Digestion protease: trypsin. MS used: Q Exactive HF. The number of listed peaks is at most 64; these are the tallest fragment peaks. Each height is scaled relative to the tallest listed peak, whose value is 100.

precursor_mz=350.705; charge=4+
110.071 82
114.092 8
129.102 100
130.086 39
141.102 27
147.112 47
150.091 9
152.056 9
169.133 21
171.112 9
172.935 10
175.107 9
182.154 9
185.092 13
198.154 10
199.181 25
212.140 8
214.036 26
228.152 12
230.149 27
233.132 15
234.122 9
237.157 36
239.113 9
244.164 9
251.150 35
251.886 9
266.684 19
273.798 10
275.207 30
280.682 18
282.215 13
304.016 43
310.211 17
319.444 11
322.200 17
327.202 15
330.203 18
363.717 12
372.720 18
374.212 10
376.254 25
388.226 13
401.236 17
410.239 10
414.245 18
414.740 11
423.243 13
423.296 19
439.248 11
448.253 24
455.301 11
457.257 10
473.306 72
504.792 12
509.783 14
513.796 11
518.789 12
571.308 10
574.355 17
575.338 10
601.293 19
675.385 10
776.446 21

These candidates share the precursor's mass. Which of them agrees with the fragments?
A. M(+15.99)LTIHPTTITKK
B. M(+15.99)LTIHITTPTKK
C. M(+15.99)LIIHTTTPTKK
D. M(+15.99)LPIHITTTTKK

C - M(+15.99)LIIHTTTPTKK.

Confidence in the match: 0.99
Ions assigned:
imm(H) 110.071
y1-H2O+ 129.102
y1-NH3+ 130.086
y1+ 147.112
y4-H2O++ 228.152
a2+ 233.132
y4++ 237.157
y2+ 275.207
b3-CH4SO+ 310.211
internal-PTK 327.202
b3+ 374.212
y3+ 376.254
b4-CH4SO+ 423.296
y8-H2O++ 448.253
y4-H2O+ 455.301
y8++ 457.257
y4+ 473.306
y9-H2O++ 504.792
y9++ 513.796
y5+ 574.355
y7+ 776.446